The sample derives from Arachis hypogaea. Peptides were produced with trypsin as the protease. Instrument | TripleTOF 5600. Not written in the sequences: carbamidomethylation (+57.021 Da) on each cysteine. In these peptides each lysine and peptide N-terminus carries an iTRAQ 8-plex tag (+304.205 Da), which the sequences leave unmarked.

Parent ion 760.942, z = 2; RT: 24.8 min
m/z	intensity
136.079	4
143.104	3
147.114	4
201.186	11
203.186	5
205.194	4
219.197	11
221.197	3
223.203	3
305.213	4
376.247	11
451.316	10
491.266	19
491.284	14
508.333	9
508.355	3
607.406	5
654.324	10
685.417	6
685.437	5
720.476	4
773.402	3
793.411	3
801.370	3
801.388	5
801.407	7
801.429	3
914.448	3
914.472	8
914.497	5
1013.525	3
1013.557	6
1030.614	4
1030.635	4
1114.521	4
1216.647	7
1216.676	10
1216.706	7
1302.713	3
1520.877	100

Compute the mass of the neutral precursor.
1519.869 Da, where the mass equals 2 times (m/z − 1.00728).

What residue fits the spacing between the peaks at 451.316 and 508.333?
The residue mass of glycine (G) is 57.021, which matches the gap of 57.017.

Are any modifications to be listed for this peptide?
Nope.

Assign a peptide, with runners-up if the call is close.
ADYFLVGK 0.99

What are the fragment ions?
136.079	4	?
143.104	3	?
147.114	4	?
201.186	11	?
203.186	5	?
205.194	4	?
219.197	11	?
221.197	3	?
223.203	3	?
305.213	4	cleaved tag
376.247	11	b_1
451.316	10	y_1
491.266	19	?
491.284	14	b_2
508.333	9	y_2
508.355	3	?
607.406	5	y_3
654.324	10	?
685.417	6	?
685.437	5	?
720.476	4	?
773.402	3	?
793.411	3	?
801.370	3	?
801.388	5	?
801.407	7	b_4
801.429	3	?
914.448	3	?
914.472	8	?
914.497	5	b_5
1013.525	3	?
1013.557	6	b_6
1030.614	4	y_6
1030.635	4	?
1114.521	4	?
1216.647	7	?
1216.676	10	?
1216.706	7	?
1302.713	3	?
1520.877	100	precursor

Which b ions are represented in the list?
b1, b2, b4, b5 and b6.

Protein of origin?
Alpha-1,4 glucan phosphorylase (Ahy_A03g010843, A0A445DNP8), residues 921 to 928 (not unique: other genes encoding it, 3).

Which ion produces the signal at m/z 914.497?
Identity of m/z 914.497: b_5 - the first 5 residues (ADYFL), charge 1+.

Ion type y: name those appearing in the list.
y1, y2, y3 and y6.